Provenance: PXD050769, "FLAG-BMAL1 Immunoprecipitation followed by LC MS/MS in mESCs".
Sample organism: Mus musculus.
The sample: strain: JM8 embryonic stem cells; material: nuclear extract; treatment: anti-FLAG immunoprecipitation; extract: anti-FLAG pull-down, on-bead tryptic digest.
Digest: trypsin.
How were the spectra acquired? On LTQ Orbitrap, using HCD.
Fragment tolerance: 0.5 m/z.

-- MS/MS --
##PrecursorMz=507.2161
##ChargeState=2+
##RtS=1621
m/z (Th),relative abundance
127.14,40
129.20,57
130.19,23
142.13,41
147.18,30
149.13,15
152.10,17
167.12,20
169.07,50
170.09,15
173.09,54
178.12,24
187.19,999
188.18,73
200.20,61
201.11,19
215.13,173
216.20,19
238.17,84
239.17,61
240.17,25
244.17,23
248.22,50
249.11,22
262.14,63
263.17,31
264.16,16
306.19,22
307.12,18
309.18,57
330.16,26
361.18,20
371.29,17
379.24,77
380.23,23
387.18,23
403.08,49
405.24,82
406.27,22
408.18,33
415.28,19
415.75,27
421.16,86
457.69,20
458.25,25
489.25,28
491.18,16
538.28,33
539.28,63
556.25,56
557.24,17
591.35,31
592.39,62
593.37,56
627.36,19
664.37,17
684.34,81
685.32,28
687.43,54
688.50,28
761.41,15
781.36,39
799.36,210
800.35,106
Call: DVDGAFM[+15.9949]N[+0.9840]K
Estimated confidence: 0.98
Next best: none
Mods: oxidation on M7 and deamidation on N8
Chemical formula: C42H64N10O17S
Mass error: +0.5 ppm
Share of listed intensity explained: 55%
Backbone bonds with an ion: 6 of 8
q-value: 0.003
From protein: Keratin, type II cytoskeletal 2 oral (Krt76, Q3UV17)
Location: 277-285
Peaks accounted for:
mz,ion
147.18,y1
262.14,y2
556.25,y4
684.34,y6
799.36,y7
215.13,b2
330.16,b3
387.18,b4
458.25,b5
129.20,y1-H2O
244.17,y2-H2O
538.28,y4-H2O
539.28,y4-NH3
781.36,y7-H2O
187.19,a2
557.24,y4 M+1
685.32,y6 M+1
800.35,y7 M+1